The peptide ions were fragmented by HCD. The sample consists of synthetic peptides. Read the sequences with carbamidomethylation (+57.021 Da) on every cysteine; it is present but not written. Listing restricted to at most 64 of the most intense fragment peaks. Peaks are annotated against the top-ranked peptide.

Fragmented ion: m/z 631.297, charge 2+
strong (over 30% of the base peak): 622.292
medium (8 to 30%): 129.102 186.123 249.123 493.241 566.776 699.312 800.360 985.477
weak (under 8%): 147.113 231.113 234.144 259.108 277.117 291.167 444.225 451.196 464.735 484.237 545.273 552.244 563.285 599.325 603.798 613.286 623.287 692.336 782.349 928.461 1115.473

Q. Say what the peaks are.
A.
129.102  y1-H2O+
147.113  y1+
186.123  GK internal
234.144  y2+
249.123  a2+
259.108  b2-H2O+
277.117  b2+
291.167  y3+
444.225  b4-H2O+
451.196  y4+
464.735  y8++
484.237  y9-H2O++
493.241  y9++
545.273  b5-H2O+
552.244  y5+
563.285  b5+
566.776  y10++
622.292  precursor-H2O++
692.336  b6-H2O+
699.312  y6+
782.349  y7-H2O+
800.360  y7+
928.461  y8+
985.477  y9+
1115.473  b10+

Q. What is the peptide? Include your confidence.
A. EFGKTFTCGSK
Match confidence: 99%

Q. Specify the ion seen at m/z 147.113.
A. The ion observed at m/z 147.113 is y1+. It represents the last residue (K), charge 1+.

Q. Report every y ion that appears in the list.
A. y1, y2, y3, y4, y5, y6, y7, y8, y9 and y10.

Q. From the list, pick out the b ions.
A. b2, b5 and b10.